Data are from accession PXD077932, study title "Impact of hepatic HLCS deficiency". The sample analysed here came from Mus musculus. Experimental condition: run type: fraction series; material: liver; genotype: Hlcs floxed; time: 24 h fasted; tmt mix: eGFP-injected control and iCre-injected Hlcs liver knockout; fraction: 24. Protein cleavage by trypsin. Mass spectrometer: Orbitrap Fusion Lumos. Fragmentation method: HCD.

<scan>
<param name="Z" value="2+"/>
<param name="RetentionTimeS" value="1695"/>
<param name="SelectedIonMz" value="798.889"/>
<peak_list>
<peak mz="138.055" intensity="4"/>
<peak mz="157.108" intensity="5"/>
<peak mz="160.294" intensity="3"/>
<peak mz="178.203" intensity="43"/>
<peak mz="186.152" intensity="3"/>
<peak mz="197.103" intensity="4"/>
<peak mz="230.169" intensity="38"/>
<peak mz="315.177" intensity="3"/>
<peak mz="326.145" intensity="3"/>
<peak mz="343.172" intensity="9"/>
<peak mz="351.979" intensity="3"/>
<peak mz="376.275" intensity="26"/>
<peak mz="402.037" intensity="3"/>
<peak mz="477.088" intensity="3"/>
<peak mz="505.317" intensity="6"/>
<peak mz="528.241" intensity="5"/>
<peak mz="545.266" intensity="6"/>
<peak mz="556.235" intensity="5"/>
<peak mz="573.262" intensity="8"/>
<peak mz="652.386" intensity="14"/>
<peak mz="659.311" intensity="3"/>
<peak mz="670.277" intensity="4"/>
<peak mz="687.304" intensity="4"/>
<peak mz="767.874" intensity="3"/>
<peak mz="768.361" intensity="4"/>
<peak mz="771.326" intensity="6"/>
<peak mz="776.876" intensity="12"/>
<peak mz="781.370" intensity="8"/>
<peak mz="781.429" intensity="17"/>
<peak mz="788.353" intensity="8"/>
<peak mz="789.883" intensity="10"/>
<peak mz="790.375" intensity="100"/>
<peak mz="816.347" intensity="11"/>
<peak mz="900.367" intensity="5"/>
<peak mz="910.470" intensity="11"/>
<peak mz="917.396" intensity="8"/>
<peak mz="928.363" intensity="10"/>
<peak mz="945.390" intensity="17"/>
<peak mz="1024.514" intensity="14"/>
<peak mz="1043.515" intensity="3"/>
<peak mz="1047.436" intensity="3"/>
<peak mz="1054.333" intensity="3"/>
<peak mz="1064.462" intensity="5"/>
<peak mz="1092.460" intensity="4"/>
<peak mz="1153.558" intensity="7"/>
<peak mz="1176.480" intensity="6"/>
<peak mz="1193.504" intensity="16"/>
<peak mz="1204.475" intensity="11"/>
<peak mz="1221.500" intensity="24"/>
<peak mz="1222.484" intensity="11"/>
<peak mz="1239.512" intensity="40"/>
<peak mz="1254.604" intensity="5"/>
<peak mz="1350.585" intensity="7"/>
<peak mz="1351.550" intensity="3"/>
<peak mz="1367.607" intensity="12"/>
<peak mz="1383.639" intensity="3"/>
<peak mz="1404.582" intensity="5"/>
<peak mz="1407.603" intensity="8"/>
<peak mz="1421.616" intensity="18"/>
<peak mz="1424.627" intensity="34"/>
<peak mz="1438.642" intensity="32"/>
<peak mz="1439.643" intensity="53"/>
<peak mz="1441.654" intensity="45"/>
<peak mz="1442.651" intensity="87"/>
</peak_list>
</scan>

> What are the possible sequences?
RGETENEEFEK[TMT6plex] [confident, 99%]

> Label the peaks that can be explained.
197.103,b2-NH3
230.169,cleaved tag
315.177,a3
326.145,b3-NH3
343.172,b3
376.275,y1
505.317,y2
545.266,a5
556.235,b5-NH3
573.262,b5
652.386,y3
659.311,a6
670.277,b6-NH3
687.304,b6
781.429,y4
788.353,a7
789.883,precursor-H2O++
790.375,precursor-NH3++
816.347,b7
910.470,y5
917.396,a8
928.363,b8-NH3
945.390,b8
1024.514,y6
1064.462,a9
1092.460,b9
1153.558,y7
1193.504,a10
1204.475,b10-NH3
1221.500,b10
1254.604,y8
1383.639,y9

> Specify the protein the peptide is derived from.
Caldesmon 1 (Cald1, E9QA15), residues 519 to 529.

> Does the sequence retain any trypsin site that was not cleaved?
n = 1; after R1.